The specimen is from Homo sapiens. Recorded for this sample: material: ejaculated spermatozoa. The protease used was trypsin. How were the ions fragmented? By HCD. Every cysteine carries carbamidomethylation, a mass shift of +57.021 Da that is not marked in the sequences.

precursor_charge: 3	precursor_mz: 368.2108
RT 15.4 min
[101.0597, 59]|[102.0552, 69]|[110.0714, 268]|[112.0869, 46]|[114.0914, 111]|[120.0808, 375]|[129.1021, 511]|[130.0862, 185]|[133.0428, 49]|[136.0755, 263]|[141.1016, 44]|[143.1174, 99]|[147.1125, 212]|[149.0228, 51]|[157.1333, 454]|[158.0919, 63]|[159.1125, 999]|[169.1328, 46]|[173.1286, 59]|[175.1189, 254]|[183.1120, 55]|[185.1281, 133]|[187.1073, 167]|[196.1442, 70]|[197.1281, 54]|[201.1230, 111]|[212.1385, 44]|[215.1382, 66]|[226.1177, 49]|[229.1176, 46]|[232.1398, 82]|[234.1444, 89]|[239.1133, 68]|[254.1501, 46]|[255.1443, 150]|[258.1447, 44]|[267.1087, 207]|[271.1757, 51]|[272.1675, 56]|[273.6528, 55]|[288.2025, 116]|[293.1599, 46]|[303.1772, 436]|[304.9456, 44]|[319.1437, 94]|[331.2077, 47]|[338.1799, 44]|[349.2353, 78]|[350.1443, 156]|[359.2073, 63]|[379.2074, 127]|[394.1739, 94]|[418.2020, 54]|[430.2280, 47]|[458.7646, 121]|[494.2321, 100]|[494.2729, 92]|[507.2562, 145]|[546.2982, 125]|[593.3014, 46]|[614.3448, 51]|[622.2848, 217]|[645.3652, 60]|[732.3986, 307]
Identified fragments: R-17 immonium 112.0869 | y1-17 158.0919 | a2 159.1125 | y1 175.1189 | b2 187.1073 | b3 258.1447 | y4^2 273.6528 | y2 303.1772 | y3 418.2020 | internal SVKD 430.2280 | y8^2 458.7646 | y4 546.2982 | y5 645.3652 | y6 732.3986
Ranking:
  SVAISVKDQR (confidence 99%)
Modifications: none
Monoisotopic mass: 1101.6142 Da
Intensity explained: 32%
Source protein: Calmin (CLMN, Q96JQ2)
Taxon: Homo sapiens
Neutral mass: 1101.611 Da
Order not shown by the fragments: S1-V2